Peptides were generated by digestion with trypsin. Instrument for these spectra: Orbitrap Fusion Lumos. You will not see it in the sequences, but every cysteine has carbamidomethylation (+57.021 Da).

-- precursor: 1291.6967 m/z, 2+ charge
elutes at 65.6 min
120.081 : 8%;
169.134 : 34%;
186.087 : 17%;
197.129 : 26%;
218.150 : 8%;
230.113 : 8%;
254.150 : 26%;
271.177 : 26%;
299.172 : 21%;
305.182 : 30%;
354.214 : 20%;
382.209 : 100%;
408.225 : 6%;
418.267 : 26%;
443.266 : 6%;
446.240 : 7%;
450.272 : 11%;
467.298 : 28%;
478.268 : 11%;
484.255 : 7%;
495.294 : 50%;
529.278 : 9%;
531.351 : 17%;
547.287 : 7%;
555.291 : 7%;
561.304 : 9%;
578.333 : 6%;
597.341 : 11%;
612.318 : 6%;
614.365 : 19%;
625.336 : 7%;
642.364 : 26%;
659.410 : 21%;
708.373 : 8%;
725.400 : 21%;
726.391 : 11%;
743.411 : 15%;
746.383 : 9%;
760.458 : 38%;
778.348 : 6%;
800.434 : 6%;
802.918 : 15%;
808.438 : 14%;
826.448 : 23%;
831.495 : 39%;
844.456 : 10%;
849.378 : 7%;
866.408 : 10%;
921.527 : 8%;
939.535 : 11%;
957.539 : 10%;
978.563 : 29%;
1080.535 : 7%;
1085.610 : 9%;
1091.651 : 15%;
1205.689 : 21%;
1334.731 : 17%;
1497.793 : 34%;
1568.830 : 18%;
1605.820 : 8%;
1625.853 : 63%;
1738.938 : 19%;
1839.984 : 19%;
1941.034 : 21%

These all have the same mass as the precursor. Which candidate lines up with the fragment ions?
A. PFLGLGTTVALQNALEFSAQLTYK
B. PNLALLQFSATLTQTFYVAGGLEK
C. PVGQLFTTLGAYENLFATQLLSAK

PVGQLFTTLGAYENLFATQLLSAK, candidate C.

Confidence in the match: 0.99
Ion assignments: y2 218.150, y3 305.182, y4 418.267, y5 531.351, y6 659.410, y7 760.458, y8 831.495, y9 978.563, y10 1091.651, y11 1205.689, y12 1334.731, y13 1497.793, y14 1568.830, y15 1625.853, y16 1738.938, y17 1839.984, y18 1941.034, b2 197.129, b3 254.150, b4 382.209, b5 495.294, b6 642.364, b7 743.411, b8 844.456, b9 957.539, b11 1085.610, b5-17 478.268, b6-17 625.336, b7-18 725.400, b8-18 826.448, b9-18 939.535, a2 169.134, a4 354.214, a5 467.298, a6 614.365, internal GQ 186.087, internal TQ 230.113, internal GQL 299.172, internal GQLF 446.240, immonium F 120.081